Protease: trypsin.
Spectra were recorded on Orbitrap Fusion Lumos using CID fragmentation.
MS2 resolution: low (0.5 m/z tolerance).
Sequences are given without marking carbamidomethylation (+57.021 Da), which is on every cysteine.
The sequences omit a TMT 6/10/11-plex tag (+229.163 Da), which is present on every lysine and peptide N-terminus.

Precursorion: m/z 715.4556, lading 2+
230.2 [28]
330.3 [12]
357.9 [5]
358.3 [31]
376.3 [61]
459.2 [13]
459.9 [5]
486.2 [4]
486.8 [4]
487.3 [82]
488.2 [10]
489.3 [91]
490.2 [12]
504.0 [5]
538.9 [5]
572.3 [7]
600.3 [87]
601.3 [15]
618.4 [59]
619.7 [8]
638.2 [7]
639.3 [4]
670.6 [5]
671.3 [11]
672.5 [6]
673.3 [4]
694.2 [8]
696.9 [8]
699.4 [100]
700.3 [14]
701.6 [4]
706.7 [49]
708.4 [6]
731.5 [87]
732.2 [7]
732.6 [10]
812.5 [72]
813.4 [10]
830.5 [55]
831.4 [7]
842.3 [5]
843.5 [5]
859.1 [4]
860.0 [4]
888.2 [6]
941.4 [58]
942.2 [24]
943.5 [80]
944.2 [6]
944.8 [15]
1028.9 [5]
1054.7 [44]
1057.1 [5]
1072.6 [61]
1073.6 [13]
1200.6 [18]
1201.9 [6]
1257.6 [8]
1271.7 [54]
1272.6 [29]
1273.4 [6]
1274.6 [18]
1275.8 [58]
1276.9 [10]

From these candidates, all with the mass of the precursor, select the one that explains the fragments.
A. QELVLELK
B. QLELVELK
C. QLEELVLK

QELVLELK, option A. b and y ions that find a matching peak: 14 for A, 10 for B and 10 for C.

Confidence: almost certain
Matched peaks:
* 376.3 = y1
* 489.3 = y2
* 618.4 = y3
* 731.5 = y4
* 830.5 = y5
* 943.5 = y6
* 1072.6 = y7
* 487.3 = b2
* 600.3 = b3
* 699.4 = b4
* 812.5 = b5
* 941.4 = b6
* 1054.7 = b7
* 330.3 = a1
* 459.2 = a2
* 572.3 = a3
* 358.3 = b1 or y1-H2O
* 706.7 = precursor-H2O²⁺
* 488.2 = b2 M+1
* 490.2 = y2 M+1
* 601.3 = b3 M+1
* 700.3 = b4 M+1
* 813.4 = b5 M+1
* 831.4 = y5 M+1
* 942.2 = b6 M+1
* 1073.6 = y7 M+1